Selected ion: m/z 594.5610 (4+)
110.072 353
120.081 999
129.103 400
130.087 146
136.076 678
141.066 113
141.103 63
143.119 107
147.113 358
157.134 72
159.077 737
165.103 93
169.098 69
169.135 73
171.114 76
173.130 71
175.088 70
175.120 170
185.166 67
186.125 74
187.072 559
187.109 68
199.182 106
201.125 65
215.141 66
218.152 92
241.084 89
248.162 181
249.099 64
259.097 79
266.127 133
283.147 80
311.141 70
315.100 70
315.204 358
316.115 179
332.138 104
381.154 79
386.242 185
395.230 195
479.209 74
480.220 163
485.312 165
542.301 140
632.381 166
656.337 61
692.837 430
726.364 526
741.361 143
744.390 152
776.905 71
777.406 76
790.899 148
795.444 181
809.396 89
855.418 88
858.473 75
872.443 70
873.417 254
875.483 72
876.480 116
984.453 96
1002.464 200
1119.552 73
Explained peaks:
| m/z | ion |
|---|---|
| 147.113 | y1 +K |
| 218.152 | y2 +A |
| 315.204 | y3 +P |
| 386.242 | y4 +A |
| 485.312 | y5 +V |
| 632.381 | y6 +F |
| 795.444 | y7 +Y |
| 266.127 | b2 +HQ |
| 381.154 | b3 +D |
| 480.220 | b4 +V |
| 692.837 | b12++ |
| 741.361 | b13++ +P |
| 790.899 | b14++ +V |
| 129.103 | y1-H2O |
| 130.087 | y1-NH3 |
| 201.125 | y2-NH3 |
| 249.099 | b2-NH3 |
| 141.066 | SA-H2O internal |
| 141.103 | AP-CO internal |
| 143.119 | VA-CO internal |
| 159.077 | SA internal |
| 169.098 | AP internal |
| 171.114 | VA internal |
| 283.147 | YF-CO internal |
| 311.141 | YF internal |
| 110.072 | Imm-H |
| 120.081 | Imm-F |
| 136.076 | Imm-Y |
Ranked matches:
  HQDVFSSAQRLDPVYFVAPAK, probability 0.99
Chemical formula: C109H163N29O31 | Matched intensity: 59% | Backbone bonds with an ion: 12 of 20 | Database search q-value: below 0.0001 | Observed mass: 2374.215 Da | Residues whose order the peaks leave open: H1-Q2, F5-D12

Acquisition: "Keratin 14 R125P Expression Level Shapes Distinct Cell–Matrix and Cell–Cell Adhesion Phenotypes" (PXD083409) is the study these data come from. Sampled organism(s): Homo sapiens. Sample details: material: integrin adhesion complexes from keratinocytes; time: 72 h culture; extract: DTBP-crosslinked integrin adhesion complex isolation, in-gel trypsin digestion. Digestion of the proteins employed trypsin. Recorded on Q Exactive HF.